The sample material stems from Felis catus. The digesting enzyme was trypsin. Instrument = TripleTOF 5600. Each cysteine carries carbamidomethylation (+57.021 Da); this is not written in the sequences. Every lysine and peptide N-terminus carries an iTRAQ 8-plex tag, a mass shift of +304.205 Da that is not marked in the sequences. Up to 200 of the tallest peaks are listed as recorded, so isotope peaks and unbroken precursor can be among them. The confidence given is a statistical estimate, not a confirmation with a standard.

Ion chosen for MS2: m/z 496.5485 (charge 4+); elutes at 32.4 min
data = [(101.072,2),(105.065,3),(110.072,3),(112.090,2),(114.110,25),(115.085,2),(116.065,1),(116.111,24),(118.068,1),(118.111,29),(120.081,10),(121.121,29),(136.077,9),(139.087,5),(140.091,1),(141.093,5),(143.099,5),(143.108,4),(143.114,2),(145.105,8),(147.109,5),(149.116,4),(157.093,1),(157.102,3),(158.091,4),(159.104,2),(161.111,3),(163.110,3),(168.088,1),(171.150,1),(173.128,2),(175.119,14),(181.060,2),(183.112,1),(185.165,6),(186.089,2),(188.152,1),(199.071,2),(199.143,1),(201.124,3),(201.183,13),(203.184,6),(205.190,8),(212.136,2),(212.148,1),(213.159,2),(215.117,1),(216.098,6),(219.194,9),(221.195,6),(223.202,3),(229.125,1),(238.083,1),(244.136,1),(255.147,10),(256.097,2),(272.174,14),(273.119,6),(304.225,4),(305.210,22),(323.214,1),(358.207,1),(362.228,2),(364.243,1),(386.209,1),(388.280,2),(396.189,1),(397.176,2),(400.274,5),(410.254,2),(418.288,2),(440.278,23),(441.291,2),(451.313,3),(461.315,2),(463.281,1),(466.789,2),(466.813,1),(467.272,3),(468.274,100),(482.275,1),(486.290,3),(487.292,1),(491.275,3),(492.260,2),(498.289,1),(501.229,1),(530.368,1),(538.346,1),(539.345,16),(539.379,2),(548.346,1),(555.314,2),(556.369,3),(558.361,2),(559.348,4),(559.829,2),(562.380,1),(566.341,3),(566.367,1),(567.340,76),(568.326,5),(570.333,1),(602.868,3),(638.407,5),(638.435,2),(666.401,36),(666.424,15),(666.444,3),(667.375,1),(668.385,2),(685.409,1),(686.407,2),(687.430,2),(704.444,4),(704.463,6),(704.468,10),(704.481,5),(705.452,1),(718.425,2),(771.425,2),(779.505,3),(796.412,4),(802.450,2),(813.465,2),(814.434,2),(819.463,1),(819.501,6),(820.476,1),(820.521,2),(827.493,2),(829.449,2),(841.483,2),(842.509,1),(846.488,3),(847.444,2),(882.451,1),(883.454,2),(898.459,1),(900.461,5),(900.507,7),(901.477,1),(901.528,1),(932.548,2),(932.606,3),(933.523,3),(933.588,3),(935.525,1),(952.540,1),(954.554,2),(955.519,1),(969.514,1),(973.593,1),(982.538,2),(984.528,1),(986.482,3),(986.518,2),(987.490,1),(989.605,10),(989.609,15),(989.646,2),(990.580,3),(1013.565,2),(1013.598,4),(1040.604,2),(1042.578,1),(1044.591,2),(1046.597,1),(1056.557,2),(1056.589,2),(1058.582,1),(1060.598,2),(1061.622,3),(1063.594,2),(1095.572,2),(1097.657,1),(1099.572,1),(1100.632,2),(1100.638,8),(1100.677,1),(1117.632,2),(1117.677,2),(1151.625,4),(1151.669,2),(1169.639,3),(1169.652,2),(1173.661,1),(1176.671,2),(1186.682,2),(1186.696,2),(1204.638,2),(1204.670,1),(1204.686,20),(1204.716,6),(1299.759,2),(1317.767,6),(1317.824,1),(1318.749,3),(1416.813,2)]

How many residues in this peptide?
Peptide length = 12 residues.

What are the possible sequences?
YVVISQGLDKPR, 99%

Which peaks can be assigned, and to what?
imm. Q (101.072), tag reporter (114.110), tag reporter (116.111), tag reporter (118.111), tag reporter (121.121), imm. Y (136.077), y1-NH3+ (158.091), int. VV-CO (171.150), int. IS-CO (173.128), y1+ (175.119), int. IS-H2O (183.112), int. VI-CO (185.165), int. QG (186.089), int. VV (199.143), int. IS (201.124), int. VI (213.159), int. SQ (216.098), y2-NH3+ (255.147), y2+ (272.174), int. SQG (273.119), tag ion (305.210), y4++ (410.254), a1+ (440.278), y5++ (466.789), b1+ (468.274), a2+ (539.345), b2+ (567.340), a3+ (638.407), b3+ (666.424), y3+ (704.468), b4+ (779.505), y4+ (819.501), y6+ (989.605), y7-NH3+ (1100.638), y7+ (1117.677), y8-H2O+ (1186.682), y8+ (1204.686), y9-H2O+ (1299.759), y9+ (1317.767)